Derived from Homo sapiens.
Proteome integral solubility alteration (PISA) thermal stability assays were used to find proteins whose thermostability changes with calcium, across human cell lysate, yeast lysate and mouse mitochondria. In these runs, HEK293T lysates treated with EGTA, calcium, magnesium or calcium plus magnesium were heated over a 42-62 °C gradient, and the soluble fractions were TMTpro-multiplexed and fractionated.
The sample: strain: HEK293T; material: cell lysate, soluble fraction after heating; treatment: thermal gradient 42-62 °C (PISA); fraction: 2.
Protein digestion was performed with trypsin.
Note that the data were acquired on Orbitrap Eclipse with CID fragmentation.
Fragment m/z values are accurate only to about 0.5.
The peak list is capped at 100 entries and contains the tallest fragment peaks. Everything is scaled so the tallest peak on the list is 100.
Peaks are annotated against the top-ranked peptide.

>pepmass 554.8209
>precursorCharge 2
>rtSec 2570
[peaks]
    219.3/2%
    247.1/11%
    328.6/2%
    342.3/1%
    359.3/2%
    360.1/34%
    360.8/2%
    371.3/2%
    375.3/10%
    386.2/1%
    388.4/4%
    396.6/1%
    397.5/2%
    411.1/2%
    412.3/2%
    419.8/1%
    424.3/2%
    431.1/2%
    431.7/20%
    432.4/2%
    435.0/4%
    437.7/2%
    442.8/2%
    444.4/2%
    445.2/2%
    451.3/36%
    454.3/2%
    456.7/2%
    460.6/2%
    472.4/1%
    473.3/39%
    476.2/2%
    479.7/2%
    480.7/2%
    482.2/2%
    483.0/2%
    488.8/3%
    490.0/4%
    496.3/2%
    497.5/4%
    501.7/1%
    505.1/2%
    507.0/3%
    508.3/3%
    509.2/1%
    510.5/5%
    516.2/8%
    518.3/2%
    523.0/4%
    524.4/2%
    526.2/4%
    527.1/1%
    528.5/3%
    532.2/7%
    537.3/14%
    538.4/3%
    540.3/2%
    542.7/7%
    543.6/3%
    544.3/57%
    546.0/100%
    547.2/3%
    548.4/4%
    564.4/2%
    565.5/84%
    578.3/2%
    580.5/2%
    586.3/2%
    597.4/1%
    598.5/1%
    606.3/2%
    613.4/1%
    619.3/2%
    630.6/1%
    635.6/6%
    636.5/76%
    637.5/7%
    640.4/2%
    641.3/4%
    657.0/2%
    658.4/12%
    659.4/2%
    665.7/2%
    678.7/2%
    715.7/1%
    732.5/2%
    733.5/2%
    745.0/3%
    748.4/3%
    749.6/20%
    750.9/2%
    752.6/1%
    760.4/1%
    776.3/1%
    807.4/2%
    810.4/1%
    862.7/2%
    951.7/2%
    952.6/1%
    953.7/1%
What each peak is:
precursor-H2O++ 546.0
y2+ 565.5
y3+ 636.5
b5+ 544.3
b4+ 473.3
y1+ 451.3
b3+ 360.1
y5++ 431.7
y4+ 749.6
b6+ 658.4
b2+ 247.1
y4++ 375.3
y3+ isotope 637.5
b6-NH3+ 641.3
y6++ 497.5
y2-NH3+ 548.4
b6-H2O+ 640.4
b6+ isotope 659.4
y4-NH3+ 732.5
Peptide: DMLLANK[TMTpro] [0.99]
Modifications: a TMTpro tag on K7
Formula: C42[13C]7H86N10[15N]2O14S
Calculated monoisotopic mass: 1107.6283 Da
Precursor mass error: -0.9 ppm
Share of listed intensity explained: 73%
Backbone bonds with an ion: 6 of 6
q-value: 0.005
Precursor neutral mass: 1107.627 Da
Order not fixed by the main ion series: none